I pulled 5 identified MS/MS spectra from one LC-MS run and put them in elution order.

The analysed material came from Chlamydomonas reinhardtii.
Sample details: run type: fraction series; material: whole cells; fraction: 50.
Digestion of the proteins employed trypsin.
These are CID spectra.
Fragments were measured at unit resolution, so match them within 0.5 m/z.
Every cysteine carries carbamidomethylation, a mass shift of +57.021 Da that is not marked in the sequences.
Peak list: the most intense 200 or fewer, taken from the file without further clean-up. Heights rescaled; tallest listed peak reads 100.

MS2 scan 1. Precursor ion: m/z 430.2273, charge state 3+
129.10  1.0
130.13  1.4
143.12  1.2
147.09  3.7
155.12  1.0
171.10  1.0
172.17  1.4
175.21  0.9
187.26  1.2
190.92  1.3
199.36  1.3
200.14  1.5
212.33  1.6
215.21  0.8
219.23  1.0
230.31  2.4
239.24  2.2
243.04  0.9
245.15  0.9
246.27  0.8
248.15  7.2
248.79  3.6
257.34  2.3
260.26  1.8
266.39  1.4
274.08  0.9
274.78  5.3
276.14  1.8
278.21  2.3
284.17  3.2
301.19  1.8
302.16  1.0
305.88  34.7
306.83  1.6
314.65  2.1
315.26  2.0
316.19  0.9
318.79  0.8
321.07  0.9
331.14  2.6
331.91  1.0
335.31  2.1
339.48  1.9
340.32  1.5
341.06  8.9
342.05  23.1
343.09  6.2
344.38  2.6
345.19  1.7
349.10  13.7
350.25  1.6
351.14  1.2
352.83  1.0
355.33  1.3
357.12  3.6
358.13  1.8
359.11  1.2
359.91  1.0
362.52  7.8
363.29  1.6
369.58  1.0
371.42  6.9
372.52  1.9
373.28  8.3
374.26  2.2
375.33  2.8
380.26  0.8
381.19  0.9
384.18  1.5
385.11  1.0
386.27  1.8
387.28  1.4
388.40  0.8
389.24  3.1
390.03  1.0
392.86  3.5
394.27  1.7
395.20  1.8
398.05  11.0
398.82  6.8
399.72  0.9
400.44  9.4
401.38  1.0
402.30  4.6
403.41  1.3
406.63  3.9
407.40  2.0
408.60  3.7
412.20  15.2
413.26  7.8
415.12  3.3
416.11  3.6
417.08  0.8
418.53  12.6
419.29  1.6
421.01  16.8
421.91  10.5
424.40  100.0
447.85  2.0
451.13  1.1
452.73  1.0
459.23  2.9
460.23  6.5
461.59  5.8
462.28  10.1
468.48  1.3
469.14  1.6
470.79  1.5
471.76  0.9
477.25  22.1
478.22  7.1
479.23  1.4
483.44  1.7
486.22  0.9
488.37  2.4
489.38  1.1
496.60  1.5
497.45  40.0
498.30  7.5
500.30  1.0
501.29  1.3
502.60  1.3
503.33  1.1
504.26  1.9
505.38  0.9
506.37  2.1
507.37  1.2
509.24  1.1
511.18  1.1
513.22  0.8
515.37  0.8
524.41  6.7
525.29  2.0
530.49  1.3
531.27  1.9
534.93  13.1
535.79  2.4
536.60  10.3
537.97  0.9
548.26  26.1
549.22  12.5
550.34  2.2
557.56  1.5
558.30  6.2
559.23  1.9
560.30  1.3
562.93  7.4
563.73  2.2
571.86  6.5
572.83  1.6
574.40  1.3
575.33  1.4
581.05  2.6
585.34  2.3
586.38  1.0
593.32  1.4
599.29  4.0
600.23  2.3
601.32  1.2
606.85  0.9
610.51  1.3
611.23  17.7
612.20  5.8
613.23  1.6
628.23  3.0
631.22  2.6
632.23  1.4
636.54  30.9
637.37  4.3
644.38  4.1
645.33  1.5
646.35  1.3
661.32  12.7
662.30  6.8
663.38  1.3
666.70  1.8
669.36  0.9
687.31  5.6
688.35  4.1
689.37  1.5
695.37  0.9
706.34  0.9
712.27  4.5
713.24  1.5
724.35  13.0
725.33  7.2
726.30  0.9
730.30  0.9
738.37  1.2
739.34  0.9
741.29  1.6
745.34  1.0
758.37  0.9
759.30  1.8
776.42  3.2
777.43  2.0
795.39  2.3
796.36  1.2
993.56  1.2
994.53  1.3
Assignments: 147.09 y1 +K, 278.21 y2 +M, 349.10 y3 +A, 477.25 y4 +Q, 548.26 y5 +A, 661.32 y6 +L, 776.42 y7 +D, 628.23 b5, 314.65 b5^2, 406.63 b7^2 +LA, 506.37 b9^2 +QA, 459.23 y4-18, 460.23 y4-17, 611.23 b5-17, 305.88 b5-18^2, 724.35 b6-17, 497.45 b9-18^2, 424.40 precursor-18^3, 350.25 y3 13C, 478.22 y4 13C, 549.22 y5 13C, 612.20 b5-17 13C, 662.30 y6 13C, 725.33 b6-17 13C, 777.43 y7 13C
Proposed peptide: QIRDDLAQAMK - very strong
Calculated mass: 1287.6605 Da

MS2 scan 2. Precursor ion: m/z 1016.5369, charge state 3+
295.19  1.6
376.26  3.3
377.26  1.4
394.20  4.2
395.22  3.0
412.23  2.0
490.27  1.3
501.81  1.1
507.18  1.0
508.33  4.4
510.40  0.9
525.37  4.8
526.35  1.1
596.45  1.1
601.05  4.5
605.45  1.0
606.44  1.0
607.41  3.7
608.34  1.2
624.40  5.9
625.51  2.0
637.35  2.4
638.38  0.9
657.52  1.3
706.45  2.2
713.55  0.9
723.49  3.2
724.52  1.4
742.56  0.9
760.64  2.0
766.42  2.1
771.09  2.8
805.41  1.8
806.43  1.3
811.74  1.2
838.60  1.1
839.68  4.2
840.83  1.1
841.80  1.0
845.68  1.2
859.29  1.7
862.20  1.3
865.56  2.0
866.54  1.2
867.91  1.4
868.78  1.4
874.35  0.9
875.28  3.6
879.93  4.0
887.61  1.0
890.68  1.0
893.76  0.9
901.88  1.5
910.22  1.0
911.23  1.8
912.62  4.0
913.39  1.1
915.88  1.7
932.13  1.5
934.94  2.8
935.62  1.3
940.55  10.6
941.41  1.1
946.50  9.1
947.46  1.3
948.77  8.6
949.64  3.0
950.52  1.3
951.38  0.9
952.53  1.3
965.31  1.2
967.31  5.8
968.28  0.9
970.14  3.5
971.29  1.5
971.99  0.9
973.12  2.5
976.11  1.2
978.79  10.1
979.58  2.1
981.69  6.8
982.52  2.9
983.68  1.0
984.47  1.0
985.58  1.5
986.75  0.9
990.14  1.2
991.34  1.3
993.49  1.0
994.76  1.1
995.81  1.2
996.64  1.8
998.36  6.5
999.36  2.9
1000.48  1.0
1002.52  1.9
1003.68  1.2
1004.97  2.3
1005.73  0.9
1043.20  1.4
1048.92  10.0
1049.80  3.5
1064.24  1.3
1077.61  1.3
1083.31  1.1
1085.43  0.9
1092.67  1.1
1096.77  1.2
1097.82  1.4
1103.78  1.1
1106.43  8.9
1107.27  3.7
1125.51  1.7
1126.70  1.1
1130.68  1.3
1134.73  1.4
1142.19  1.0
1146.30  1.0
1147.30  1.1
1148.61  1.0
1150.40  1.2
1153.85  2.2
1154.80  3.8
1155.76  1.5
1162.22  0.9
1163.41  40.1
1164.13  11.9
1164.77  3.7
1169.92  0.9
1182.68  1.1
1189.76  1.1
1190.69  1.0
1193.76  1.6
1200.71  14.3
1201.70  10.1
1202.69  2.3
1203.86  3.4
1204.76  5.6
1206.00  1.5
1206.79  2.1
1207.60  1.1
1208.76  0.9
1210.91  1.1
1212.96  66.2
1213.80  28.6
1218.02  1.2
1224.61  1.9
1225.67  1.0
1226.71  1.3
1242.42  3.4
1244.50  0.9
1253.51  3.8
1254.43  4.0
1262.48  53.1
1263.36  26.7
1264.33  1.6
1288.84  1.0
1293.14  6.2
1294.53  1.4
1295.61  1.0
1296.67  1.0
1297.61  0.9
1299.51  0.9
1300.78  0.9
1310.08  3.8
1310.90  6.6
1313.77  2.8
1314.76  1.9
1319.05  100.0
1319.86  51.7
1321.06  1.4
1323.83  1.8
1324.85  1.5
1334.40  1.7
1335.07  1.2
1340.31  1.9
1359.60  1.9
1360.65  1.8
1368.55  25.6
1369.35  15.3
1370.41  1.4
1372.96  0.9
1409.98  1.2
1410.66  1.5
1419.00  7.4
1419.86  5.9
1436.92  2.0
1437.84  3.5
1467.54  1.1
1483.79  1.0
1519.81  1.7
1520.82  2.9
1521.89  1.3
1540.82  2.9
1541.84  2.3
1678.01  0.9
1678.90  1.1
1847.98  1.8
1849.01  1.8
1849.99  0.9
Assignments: 637.35 y5, 766.42 y6 +E, 865.56 y7 +V, 1200.71 y10 +PTH, 601.05 y10^2, 1313.77 y11 +L, 1540.82 y14 +GGL, 771.09 y14^2, 839.68 y15^2 +H, 875.28 y16^2 +A, 948.77 y17^2 +F, 998.36 y18^2 +V, 1048.92 y19^2 +T, 1106.43 y20^2 +D, 1163.41 y21^2 +N, 1212.96 y22^2 +V, 1262.48 y23^2 +V, 1319.05 y24^2 +L, 1368.55 y25^2 +V, 1419.00 y26^2 +T, 946.50 y26^3, 978.79 y27^3 +P, 412.23 b4, 525.37 b5 +L, 624.40 b6 +V, 723.49 b7 +V, 394.20 b4-18, 607.41 b6-17, 706.45 b7-17, 526.35 b5 13C, 608.34 b6-17 13C, 625.51 b6 13C, 638.38 y5 13C, 724.52 b7 13C, 866.54 y7 13C, 1201.70 y10 13C, 1314.76 y11 13C, 1541.84 y14 13C
Proposed peptide: NPTVLVVNDTVFAHGGLLPTHVEYGIER - very strong
Calculated mass: 3046.5876 Da

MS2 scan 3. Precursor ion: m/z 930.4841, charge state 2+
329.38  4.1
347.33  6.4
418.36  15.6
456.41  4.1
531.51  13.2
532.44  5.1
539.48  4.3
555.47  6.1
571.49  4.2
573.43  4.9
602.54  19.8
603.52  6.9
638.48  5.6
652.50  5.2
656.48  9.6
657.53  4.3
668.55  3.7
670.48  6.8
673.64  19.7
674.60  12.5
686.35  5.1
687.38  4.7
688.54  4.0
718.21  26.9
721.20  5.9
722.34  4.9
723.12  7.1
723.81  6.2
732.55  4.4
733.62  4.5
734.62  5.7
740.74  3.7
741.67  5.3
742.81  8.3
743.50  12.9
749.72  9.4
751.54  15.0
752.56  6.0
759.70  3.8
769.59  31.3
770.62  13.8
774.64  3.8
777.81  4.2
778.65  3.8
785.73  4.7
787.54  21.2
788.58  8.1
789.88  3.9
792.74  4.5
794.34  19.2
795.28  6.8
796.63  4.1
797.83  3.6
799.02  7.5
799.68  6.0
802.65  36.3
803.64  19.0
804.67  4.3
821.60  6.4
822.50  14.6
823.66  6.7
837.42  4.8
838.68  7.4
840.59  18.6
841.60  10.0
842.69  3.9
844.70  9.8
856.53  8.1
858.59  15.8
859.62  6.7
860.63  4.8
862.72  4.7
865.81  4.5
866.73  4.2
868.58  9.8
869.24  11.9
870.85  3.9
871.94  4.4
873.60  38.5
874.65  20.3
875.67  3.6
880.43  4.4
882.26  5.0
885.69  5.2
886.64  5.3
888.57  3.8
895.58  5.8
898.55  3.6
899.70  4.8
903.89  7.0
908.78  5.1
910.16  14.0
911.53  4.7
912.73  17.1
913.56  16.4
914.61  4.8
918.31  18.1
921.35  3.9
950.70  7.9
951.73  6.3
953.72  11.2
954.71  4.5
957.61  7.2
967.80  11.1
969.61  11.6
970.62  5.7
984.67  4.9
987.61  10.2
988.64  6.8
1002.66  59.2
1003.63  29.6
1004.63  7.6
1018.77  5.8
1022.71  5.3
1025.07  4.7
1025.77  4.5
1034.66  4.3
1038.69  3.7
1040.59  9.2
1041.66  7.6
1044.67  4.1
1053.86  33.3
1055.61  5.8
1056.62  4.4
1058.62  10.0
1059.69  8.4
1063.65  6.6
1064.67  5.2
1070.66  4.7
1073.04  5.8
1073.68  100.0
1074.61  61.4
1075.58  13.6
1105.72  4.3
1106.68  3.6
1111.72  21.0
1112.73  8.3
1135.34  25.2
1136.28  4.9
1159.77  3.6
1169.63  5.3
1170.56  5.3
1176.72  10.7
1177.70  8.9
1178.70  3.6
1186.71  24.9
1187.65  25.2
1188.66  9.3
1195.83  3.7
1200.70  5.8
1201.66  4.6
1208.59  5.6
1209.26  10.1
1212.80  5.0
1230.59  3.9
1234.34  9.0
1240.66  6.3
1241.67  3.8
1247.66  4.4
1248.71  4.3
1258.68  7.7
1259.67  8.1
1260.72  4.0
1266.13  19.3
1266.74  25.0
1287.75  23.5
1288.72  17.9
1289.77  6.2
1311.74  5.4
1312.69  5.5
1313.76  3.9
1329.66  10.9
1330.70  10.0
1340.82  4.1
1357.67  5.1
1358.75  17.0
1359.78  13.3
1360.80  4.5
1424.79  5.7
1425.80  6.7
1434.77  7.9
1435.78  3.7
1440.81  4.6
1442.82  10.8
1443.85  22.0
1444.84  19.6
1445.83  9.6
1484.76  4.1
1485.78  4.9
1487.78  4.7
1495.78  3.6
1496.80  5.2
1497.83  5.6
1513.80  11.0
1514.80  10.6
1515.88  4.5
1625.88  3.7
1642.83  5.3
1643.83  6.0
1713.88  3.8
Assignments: 347.33 y3 +EAK, 418.36 y4 +A, 531.51 y5 +L, 602.54 y6 +A, 673.64 y7 +A, 802.65 y8 +E, 873.60 y9 +A, 1002.66 y10 +E, 1073.68 y11 +A, 1186.71 y12 +L, 1287.75 y13 +T, 1358.75 y14 +A, 1487.78 y15 +E, 573.43 b6, 787.54 b8 +TL, 858.59 b9 +A, 987.61 b10 +E, 1058.62 b11 +A, 1187.65 b12 +E, 1258.68 b13 +A, 1329.66 b14 +A, 1442.82 b15 +L, 1513.80 b16 +A, 1713.88 b18 +EA, 856.53 y9-17, 984.67 y10-18, 1055.61 y11-18, 1340.82 y14-18, 555.47 b6-18, 769.59 b8-18, 840.59 b9-18, 969.61 b10-18, 1040.59 b11-18, 1311.74 b14-18, 656.48 b7-18 or y7-17, 532.44 y5 13C, 603.52 y6 13C, 770.62 b8-18 13C, 788.58 b8 13C, 803.64 y8 13C, 841.60 b9-18 13C, 859.62 b9 13C, 874.65 y9 13C, 970.62 b10-18 13C, 988.64 b10 13C, 1003.63 y10 13C, 1041.66 b11-18 13C, 1059.69 b11 13C, 1074.61 y11 13C, 1188.66 b12 13C, 1288.72 y13 13C, 1330.70 b14 13C, 1359.78 y14 13C, 1514.80 b16 13C
Proposed peptide: VTATEATLAEAEAALAEAK - very strong
Calculated mass: 1858.9524 Da

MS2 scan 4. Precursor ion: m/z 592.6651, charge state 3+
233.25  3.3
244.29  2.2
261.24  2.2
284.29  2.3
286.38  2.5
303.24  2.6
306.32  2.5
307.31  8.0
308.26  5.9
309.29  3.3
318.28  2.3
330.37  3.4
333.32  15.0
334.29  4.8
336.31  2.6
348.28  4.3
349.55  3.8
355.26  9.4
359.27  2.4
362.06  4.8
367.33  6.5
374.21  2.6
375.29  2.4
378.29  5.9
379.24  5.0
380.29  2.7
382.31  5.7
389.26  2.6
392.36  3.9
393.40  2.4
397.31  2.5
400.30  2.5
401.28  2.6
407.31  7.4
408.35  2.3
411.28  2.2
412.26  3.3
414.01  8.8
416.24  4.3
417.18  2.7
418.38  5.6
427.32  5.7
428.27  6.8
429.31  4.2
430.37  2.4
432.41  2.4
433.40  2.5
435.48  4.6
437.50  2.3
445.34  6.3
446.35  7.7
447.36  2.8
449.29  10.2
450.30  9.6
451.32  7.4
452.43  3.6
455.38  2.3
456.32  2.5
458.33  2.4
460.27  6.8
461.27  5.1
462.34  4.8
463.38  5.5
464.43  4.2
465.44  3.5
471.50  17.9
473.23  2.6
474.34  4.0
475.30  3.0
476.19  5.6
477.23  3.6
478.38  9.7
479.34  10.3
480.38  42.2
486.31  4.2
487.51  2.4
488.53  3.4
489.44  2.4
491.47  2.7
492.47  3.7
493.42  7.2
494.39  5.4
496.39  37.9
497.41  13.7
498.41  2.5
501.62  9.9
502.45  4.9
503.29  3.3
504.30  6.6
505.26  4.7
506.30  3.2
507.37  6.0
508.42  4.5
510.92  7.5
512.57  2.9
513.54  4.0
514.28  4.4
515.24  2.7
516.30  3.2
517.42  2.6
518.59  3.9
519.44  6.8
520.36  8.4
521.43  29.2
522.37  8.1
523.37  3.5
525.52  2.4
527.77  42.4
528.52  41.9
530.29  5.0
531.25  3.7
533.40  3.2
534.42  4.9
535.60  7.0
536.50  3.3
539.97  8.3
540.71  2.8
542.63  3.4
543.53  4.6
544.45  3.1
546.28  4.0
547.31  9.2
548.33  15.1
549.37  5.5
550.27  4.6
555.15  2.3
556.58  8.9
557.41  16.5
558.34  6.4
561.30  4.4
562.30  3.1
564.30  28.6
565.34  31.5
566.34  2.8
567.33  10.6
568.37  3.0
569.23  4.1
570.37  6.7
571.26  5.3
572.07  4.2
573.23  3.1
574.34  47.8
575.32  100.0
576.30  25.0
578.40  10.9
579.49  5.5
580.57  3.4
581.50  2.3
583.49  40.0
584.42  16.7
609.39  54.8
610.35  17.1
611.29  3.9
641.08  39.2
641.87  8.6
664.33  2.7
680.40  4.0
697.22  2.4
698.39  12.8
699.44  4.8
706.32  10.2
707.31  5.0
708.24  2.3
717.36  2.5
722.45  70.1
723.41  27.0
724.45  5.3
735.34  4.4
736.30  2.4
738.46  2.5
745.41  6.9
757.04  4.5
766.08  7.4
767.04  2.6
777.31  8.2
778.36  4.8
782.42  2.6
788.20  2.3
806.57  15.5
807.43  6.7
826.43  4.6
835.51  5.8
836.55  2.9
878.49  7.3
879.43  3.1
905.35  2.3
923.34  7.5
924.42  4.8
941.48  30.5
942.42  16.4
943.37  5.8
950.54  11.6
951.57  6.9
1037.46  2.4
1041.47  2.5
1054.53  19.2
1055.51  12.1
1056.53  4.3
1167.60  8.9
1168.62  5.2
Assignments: 333.32 y3 +SVK, 496.39 y4 +Y, 609.39 y5 +I, 722.45 y6 +L, 835.51 y7 +L, 950.54 y8 +D, 539.97 y9^2 +Q, 427.32 b4, 514.28 b5 +S, 698.39 b7 +AL, 826.43 b8 +Q, 414.01 b8^2, 941.48 b9 +D, 471.50 b9^2, 1054.53 b10 +L, 527.77 b10^2, 1167.60 b11 +L, 641.08 b12^2 +I, 478.38 y4-18, 479.34 y4-17, 567.33 b6-18, 575.32 b11-18^2, 806.57 b15-18^2, 497.41 y4 13C, 568.37 b6-18 13C, 610.35 y5 13C, 699.44 b7 13C, 723.41 y6 13C, 836.55 y7 13C, 942.42 b9 13C, 951.57 y8 13C, 1055.51 b10 13C, 1168.62 b11 13C
Proposed peptide: TPEVSALQDLLIYSVK - very strong
Calculated mass: 1774.9717 Da

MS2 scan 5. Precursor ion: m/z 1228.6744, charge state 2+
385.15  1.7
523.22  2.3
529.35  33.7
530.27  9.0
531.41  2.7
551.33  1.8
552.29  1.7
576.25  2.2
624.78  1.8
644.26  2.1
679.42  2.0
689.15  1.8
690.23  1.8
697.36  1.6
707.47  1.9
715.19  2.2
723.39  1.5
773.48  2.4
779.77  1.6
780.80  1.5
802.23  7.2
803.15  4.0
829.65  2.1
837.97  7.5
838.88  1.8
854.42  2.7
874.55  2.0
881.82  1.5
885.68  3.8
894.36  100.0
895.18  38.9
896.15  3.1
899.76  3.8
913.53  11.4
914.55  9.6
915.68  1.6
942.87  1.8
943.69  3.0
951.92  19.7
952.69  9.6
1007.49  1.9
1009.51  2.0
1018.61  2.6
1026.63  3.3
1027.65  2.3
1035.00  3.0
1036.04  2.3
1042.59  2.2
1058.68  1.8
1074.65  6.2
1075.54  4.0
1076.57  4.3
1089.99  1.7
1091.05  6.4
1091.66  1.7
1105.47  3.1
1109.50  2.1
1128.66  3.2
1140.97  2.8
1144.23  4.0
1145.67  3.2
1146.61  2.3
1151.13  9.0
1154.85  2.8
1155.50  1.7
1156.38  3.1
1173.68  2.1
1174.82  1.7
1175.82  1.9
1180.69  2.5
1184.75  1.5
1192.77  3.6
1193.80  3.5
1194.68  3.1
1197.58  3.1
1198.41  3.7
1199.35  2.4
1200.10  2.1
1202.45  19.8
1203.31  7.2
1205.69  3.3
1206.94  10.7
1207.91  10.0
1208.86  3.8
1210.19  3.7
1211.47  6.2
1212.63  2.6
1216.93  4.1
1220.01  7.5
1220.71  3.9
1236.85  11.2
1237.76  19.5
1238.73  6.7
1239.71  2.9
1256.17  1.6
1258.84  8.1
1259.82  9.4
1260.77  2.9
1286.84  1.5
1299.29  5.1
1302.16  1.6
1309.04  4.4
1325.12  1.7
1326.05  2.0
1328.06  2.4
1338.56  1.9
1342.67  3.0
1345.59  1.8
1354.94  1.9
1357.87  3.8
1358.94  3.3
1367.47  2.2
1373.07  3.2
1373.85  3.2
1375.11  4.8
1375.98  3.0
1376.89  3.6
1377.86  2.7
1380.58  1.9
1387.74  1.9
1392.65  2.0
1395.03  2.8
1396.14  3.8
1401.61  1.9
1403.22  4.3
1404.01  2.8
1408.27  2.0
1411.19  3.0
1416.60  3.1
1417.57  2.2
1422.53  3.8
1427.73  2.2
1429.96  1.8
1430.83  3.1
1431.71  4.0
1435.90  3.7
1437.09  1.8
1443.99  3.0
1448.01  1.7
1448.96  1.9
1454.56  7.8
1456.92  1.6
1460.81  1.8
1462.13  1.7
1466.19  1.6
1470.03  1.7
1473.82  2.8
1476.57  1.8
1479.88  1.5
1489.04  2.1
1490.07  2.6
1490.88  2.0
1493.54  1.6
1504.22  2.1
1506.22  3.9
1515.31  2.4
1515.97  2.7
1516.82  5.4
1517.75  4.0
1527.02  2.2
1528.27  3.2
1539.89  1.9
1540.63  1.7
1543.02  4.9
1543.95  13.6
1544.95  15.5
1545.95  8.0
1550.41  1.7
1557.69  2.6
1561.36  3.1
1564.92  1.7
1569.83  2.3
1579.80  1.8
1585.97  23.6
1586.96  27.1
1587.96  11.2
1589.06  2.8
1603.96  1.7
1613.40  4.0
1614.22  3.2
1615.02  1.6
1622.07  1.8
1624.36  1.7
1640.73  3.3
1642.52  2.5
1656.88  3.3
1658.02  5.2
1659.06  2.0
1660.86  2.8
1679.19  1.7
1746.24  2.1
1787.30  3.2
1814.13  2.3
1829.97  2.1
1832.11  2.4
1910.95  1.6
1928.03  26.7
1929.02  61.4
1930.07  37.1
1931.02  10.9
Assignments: 529.35 y5, 913.53 y9, 1026.63 y10 +L, 1236.85 y12 +PL, 1787.30 y17, 894.36 y17^2, 951.92 y18^2 +D, 854.42 b7, 1220.71 b10 +PLR, 1430.83 b12 +PL, 1543.95 b13 +L, 1928.03 b17, 1585.97 y15-17, 1202.45 b10-18, 1192.77 a10, 530.27 y5 13C, 1027.65 y10 13C, 1203.31 b10-18 13C, 1544.95 b13 13C, 1586.96 y15-17 13C
Proposed peptide: FMFEDLAPLRPLLPTADVLAAR - strong
Calculated mass: 2455.3297 Da